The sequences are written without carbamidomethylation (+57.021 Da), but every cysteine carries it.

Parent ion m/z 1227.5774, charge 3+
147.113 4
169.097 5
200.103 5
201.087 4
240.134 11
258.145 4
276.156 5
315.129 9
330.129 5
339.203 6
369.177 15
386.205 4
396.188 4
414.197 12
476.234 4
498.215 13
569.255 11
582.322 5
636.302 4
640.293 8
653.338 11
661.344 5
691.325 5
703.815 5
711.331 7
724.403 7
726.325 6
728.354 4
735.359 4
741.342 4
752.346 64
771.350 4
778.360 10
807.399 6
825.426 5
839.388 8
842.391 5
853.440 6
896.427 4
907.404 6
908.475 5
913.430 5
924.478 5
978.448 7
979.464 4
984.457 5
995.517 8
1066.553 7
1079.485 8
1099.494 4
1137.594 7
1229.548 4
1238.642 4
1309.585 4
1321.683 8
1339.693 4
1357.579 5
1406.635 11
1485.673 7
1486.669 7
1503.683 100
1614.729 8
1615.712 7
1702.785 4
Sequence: QADVPAAVTAAAATTPAAEEAAAQPPTETAESSQAEEK
Confidence in the match: 0.90
Modifications: none
Mass error: -6.3 ppm
Matched intensity: 74%
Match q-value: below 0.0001
Protein: Neuromodulin (GAP43, A0A5F9CXN2)
Position in protein: 344-381
Protein's organism: Oryctolagus cuniculus
Ion assignments:
| m/z | ion |
|---|---|
| 147.113 | y1 |
| 169.097 | int(PA) |
| 200.103 | b2 |
| 201.087 | int(AE) |
| 240.134 | int(PAA) |
| 258.145 | y2-H2O |
| 276.156 | y2 |
| 315.129 | b3 |
| 330.129 | int(AEE) |
| 339.203 | int(VPAA) |
| 369.177 | int(PAAE) |
| 386.205 | a4 |
| 396.188 | b4-H2O |
| 414.197 | b4 |
| 476.234 | y4 |
| 569.255 | int(PAAEEA) |
| 636.302 | b7-NH3 |
| 691.325 | y6 |
| 703.815 | y13 2+ |
| 735.359 | b8-NH3 |
| 752.346 | y14 2+ |
| 778.360 | y7 |
| 853.440 | b9 |
| 907.404 | y8 |
| 924.478 | b10 |
| 978.448 | y9 |
| 995.517 | b11 |
| 1066.553 | b12 |
| 1079.485 | y10 |
| 1137.594 | b13 |
| 1238.642 | b14 |
| 1309.585 | y12 |
| 1321.683 | b15-H2O |
| 1339.693 | b15 |
| 1406.635 | y13 |
| 1485.673 | y14-H2O |
| 1486.669 | y14-NH3 |
| 1503.683 | y14 |
| 1614.729 | y15-NH3 |
| 1702.785 | y16 |

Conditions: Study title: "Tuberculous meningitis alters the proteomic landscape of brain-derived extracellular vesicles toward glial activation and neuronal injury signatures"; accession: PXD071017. The sample was taken from Oryctolagus cuniculus. The sample: material: brain-derived extracellular vesicles. Protease: trypsin. The mass spectrometer was Orbitrap Exploris 240.